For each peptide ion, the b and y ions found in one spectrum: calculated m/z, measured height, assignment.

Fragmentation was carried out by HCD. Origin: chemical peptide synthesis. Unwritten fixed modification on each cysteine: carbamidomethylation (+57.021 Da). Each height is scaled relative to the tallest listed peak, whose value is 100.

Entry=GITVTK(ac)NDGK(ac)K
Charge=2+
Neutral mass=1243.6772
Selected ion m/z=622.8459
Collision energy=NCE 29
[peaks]
[147.113,8] "y1+"
[171.113,21] "b2+"
[272.160,31] "b3+"
[317.218,4] "y2+"
[371.229,3] "b4+"
[374.240,13] "y3+"
[387.211,2] "y6++"
[437.735,22] "y7++"
[472.277,4] "b5+"
[487.269,8] "y8++"
[489.267,8] "y4+"
[537.793,11] "y9++"
[603.310,25] "y5+"
[773.415,30] "y6+"
[874.463,100] "y7+"
[973.531,31] "y8+"
[1074.579,31] "y9+"
//

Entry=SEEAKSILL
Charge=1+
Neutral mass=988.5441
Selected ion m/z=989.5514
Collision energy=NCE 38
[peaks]
[217.082,100] "b2+"
[245.186,4] "y2+"
[346.124,78] "b3+"
[417.162,22] "b4+"
[545.257,5] "b5+"
[573.397,3] "y5+"
[632.289,38] "b6+"
[745.373,4] "b7+"
//

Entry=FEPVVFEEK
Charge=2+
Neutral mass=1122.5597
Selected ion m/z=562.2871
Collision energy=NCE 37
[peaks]
[147.113,16] "y1+"
[276.155,46] "y2+"
[277.118,48] "b2+"
[326.171,1] "y5++"
[374.171,3] "b3+"
[405.198,24] "y3+"
[424.232,22] "y7++"
[473.239,6] "b4+"
[552.266,77] "y4+"
[572.308,17] "b5+"
[651.335,100] "y5+"
[719.376,2] "b6+"
[750.403,41] "y6+"
[847.456,58] "y7+"
//

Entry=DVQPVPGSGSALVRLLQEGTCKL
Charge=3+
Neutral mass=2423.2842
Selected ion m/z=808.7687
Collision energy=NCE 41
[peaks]
[132.102,5] "y1+"
[215.103,71] "b2+"
[260.197,48] "y2+"
[343.161,38] "b3+"
[420.228,26] "y3+"
[440.214,10] "b4+"
[521.275,5] "y4+"
[578.297,14] "y5+"
[707.339,10] "y6+"
[715.413,2] "y12++"
[750.932,2] "y13++"
[822.959,2] "y15++"
[835.398,5] "y7+"
[866.475,7] "y16++"
[894.985,17] "y17++"
[943.512,100] "y18++"
[948.482,5] "y8+"
[993.046,5] "y19++"
[1041.572,5] "y20++"
[1061.566,5] "y9+"
[1217.667,10] "y10+"
[1316.735,5] "y11+"
//

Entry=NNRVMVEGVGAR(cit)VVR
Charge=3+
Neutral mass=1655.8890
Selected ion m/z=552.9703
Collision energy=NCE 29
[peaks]
[175.119,11] "y1+"
[274.187,8] "y2+"
[308.155,4] "b5++"
[329.703,11] "y6++"
[357.689,4] "b6++"
[373.256,17] "y3+"
[385.194,3] "b3+"
[422.211,3] "b7++"
[450.721,18] "b8++"
[484.263,11] "b4+"
[528.766,4] "b10++"
[530.341,13] "y4+"
[601.378,15] "y5+"
[615.303,31] "b5+"
[658.399,100] "y6+"
[714.372,28] "b6+"
[757.468,9] "y7+"
[814.489,34] "y8+"
[843.414,23] "b7+"
[900.436,67] "b8+"
[943.532,12] "y9+"
[999.504,17] "b9+"
[1042.600,3] "y10+"
[1056.526,3] "b10+"
//

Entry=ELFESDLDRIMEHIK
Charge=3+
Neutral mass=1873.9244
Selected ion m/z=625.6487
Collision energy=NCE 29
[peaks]
[147.113,2] "y1+"
[243.134,12] "b2+"
[260.197,5] "y2+"
[397.256,4] "y3+"
[463.766,4] "y7++"
[521.279,4] "y8++"
[577.821,11] "y9++"
[635.335,18] "y10++"
[657.339,2] "y5+"
[678.851,97] "y11++"
[743.372,78] "y12++"
[816.906,100] "y13++"
[873.448,3] "y14++"
[926.524,2] "y7+"
//

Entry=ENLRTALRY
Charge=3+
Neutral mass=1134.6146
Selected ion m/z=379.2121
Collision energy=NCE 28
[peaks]
[182.081,12] "y1+"
[226.137,2] "y3++"
[244.093,1] "b2+"
[312.179,2] "y5++"
[338.182,18] "y2+"
[390.230,82] "y6++"
[446.772,65] "y7++"
[451.266,100] "y3+"
[503.793,45] "y8++"
[513.278,2] "b4+"
[522.303,36] "y4+"
[623.351,44] "y5+"
//

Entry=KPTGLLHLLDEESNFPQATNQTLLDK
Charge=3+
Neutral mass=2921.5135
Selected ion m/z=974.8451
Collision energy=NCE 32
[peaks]
[147.113,8] "y1+"
[226.155,5] "b2+"
[262.140,13] "y2+"
[374.229,5] "b7++"
[375.224,12] "y3+"
[430.771,9] "b8++"
[488.308,4] "y4+"
[497.308,3] "b5+"
[544.827,16] "b10++"
[566.304,2] "y10++"
[589.356,8] "y5+"
[609.348,17] "b11++"
[610.392,4] "b6+"
[614.830,47] "y11++"
[673.869,18] "b12++"
[688.364,3] "y12++"
[717.385,20] "b13++"
[747.451,12] "b7+"
[774.407,41] "b14++"
[831.457,12] "y7+"
[847.941,34] "b15++"
[860.535,11] "b8+"
[932.505,18] "y8+"
[1003.542,30] "y9+"
[1088.646,8] "b10+"
[1131.600,17] "y10+"
[1228.653,100] "y11+"
[1346.731,4] "b12+"
[1489.765,4] "y13+"
[1547.806,5] "b14+"
[1694.875,11] "b15+"
//